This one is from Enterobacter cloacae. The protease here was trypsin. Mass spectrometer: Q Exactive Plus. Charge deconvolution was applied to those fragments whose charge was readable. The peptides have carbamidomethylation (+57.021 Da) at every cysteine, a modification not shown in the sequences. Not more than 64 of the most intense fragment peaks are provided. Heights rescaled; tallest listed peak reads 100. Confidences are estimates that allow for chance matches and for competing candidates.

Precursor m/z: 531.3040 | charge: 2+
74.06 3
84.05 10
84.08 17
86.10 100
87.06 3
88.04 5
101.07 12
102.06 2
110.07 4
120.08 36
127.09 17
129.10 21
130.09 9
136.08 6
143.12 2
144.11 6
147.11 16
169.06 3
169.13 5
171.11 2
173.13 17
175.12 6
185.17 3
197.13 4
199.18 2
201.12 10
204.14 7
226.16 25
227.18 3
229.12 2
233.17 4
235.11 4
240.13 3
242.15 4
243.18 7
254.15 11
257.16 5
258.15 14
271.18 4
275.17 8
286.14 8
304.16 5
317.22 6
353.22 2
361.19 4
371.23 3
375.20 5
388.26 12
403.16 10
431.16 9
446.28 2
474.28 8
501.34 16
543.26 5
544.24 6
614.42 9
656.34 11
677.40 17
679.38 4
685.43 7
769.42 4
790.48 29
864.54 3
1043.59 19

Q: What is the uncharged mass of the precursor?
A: The m/z less the proton mass (1.00728), all multiplied by 2, is 1060.593 Da.

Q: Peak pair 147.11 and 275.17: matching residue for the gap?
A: The spacing of 128.06 matches glutamine (Q), whose residue mass is 128.06.

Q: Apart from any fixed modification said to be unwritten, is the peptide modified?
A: No, none to report.

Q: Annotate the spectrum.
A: y1+ +K = 147.11 | y2+ +Q = 275.17 | y3+ +L = 388.26 | y4+ +L = 501.34 | y5+ +L = 614.42 | y1-H2O+ = 129.10 | y1-NH3+ = 130.09 | y2-H2O+ = 257.16 | y2-NH3+ = 258.15 | y3-NH3+ = 371.23 | b2-NH3+ = 169.06 | b4-NH3+ = 431.16 | b5-H2O+ = 543.26 | b5-NH3+ = 544.24 | b6-H2O+ = 656.34 | b7-H2O+ = 769.42 | a1+ = 101.07 | internal LL-CO = 199.18 | internal LL = 227.18 | internal LQ = 242.15 | Imm-Q-NH3 = 84.05 | Imm-K-NH3 = 84.08 | Imm-L/I = 86.10 | Imm-D = 88.04 | Imm-F = 120.08

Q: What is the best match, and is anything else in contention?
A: QGDFLLLQK (confidence 0.99)